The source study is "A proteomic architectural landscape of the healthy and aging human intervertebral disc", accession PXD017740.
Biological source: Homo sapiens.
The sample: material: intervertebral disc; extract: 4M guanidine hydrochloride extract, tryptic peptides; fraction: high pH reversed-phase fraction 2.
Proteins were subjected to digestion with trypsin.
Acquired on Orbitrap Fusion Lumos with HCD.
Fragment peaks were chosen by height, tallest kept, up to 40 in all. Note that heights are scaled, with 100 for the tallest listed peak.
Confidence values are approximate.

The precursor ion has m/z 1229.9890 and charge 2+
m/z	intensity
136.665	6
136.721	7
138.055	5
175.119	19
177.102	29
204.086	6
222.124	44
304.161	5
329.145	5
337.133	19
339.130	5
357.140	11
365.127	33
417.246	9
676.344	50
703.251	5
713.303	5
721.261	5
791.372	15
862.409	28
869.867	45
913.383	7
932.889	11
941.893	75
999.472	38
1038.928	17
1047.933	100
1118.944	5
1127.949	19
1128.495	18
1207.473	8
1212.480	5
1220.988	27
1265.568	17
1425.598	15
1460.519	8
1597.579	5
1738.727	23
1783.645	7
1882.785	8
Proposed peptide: [Carbamidomethyl]-FC[Carbamidomethyl]PDGSPSEC[Carbamidomethyl]HEHADC[Carbamidomethyl]VLER, 0.85
Modified residues: carbamidomethylation on the N-terminus, carbamidomethylation on C2, carbamidomethylation on C10 and carbamidomethylation on C16
Matched intensity: 87%
Bonds covered: 14 of 19
Taxon: Homo sapiens
Annotation:
y1: 175.119
a1: 177.102
y2: 304.161
int(GSPS): 329.145
a2: 337.133
int(PDGS): 357.140
b2: 365.127
y3: 417.246
y5: 676.344
b6-H2O: 703.251
y11++: 713.303
b6: 721.261
y6: 791.372
y7: 862.409
y14++: 869.867
y15++: 913.383
y16-H2O++: 932.889
y16++: 941.893
y8: 999.472
y18-H2O++: 1038.928
y18++: 1047.933
y19-H2O++: 1118.944
y19++: 1127.949
parent-H2O++: 1220.988
y10: 1265.568
y11: 1425.598
b12: 1460.519
b13: 1597.579
y14: 1738.727
b15: 1783.645
y16: 1882.785